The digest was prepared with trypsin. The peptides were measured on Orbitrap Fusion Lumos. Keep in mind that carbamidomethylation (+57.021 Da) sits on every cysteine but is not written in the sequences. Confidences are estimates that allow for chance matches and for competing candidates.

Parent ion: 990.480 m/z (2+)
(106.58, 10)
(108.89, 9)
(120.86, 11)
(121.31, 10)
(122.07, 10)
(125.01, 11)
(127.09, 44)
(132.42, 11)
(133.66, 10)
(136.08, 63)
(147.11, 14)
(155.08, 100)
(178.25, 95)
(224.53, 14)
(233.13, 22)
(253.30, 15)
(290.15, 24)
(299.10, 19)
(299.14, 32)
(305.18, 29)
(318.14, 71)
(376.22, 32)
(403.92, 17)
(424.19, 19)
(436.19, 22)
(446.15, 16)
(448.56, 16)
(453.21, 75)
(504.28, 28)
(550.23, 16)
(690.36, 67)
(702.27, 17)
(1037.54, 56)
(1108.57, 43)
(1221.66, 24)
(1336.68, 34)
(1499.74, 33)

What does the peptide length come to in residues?
Peptide length = 17 residues.

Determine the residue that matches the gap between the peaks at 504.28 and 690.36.
Subtraction gives 186.08, which matches the residue mass of tryptophan (W) (186.08).

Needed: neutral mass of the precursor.
That works out to 1978.945 Da: (m/z − 1.00728) × 2.

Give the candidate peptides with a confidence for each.
GPYYYDLASFLWQASAK
P(correct): 99%

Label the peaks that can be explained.
y1: 147.11
y3: 305.18
y4: 376.22
y5: 504.28
y6: 690.36
y9: 1037.54
y10: 1108.57
y11: 1221.66
y12: 1336.68
y13: 1499.74
b2: 155.08
b3: 318.14
a2: 127.09
a3: 290.15
internal PYY: 424.19
internal PYYYD: 702.27
immonium Y: 136.08

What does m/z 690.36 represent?
At m/z 690.36 the ion is y6, which denotes the last 6 residues (WQASAK), charge 1+.